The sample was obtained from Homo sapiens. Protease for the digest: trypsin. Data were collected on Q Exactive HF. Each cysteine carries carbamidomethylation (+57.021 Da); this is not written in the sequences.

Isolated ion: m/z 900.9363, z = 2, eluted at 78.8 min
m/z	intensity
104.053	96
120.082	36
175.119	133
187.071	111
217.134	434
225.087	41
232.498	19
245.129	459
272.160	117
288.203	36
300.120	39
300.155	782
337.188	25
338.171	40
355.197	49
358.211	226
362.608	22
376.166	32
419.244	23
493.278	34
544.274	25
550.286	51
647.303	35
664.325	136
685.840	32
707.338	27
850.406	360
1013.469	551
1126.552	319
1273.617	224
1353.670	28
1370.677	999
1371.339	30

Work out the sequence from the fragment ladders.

Precursor neutral mass is 1799.858 Da (m/z 900.9363, charge state 2+).

y series, read from the C-terminus, starting from water plus a proton (19.018):
y1 175.119: +156.101 = R
y2 288.203: +113.084 = L/I
y3 419.244: +131.041 = M
y4 550.286: +131.042 = M
y5 664.325: +114.039 = N
y6 850.406: +186.081 = W
y7 1013.469: +163.063 = Y
y8 1126.552: +113.083 = L/I
y9 1273.617: +147.065 = F
y10 1370.677: +97.060 = P
Step from the last y ion to MH+: 430.19 = a stretch of undetermined residues

b ions read from the N-terminal end; the starting point is a proton (1.007):
b(n) 187.071: +186.064 = a gap that fits W, or A + D, or E + G (order open)
b(n) 300.155: +113.084 = L/I

b 300.155 plus y 1370.677 differs from the neutral mass plus two protons by 131.04 = M

So far the sequence reads <gap 186.064>LMPFLYWNMMLR, with masses in place of the unread parts. Each L may be isoleucine.

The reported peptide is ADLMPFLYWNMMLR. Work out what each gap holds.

186.064 Da is AD, whose residues add up to 186.064.
Total: 1799.856 Da calculated, 1799.858 Da from the precursor.

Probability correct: 99%
Fragment assignments:
immonium M	104.05
immonium F	120.08
y1	175.12
b2	187.07
int. PF-CO	217.13
int. PF	245.13
a3	272.16
y2	288.20
b3	300.16
int. PFL	358.21
int. MPF	376.17
y3	419.24
y4	550.29
y5-NH3	647.30
y5	664.33
y10++	685.84
y6	850.41
y7	1013.47
y8	1126.55
y9	1273.62
y10	1370.68